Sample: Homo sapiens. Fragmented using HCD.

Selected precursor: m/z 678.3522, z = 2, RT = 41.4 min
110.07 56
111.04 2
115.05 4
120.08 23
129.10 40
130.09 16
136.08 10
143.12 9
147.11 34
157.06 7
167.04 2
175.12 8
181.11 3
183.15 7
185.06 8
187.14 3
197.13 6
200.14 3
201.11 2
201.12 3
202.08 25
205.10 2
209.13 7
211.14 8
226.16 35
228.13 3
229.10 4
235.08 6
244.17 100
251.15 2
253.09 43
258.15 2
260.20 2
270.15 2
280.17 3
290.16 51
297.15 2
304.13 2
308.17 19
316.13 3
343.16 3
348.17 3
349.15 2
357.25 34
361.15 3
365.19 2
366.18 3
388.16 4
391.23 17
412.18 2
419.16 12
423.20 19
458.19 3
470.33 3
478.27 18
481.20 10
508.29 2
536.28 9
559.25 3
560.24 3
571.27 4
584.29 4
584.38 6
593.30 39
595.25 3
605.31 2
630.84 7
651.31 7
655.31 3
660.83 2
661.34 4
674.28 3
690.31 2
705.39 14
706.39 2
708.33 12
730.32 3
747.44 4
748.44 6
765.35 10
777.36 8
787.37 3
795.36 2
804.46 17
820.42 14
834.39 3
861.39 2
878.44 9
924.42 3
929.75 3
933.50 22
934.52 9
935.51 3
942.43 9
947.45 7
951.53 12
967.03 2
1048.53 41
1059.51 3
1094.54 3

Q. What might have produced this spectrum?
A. GIHDLDNISFPK 99%

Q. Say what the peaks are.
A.
immonium H: 110.07
immonium F: 120.08
y1-H2O: 129.10
y1-NH3: 130.09
a2: 143.12
y1: 147.11
NI-CO internal: 200.14
IS internal: 201.12
y2-H2O: 226.16
NI internal: 228.13
y2: 244.17
IH internal: 251.15
HD internal: 253.09
b3-H2O: 290.16
b3: 308.17
LDN internal: 343.16
IHD internal: 366.18
y3: 391.23
b4: 423.20
DLDN internal: 458.19
y4: 478.27
HDLD internal: 481.20
a5: 508.29
b5: 536.28
y10-H2O 2+: 584.29
y10 2+: 593.30
b6: 651.31
y6: 705.39
b7: 765.35
y7: 820.42
b8: 878.44
y8: 933.50
b9-H2O: 947.45
y9: 1048.53
b10-H2O: 1094.54

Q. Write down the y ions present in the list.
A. y1, y2, y3, y4, y6, y7, y8, y9 and y10.

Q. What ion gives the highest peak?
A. The ion y2 gives the peak at m/z 244.17; it corresponds to the last 2 residues (PK), charge 1+.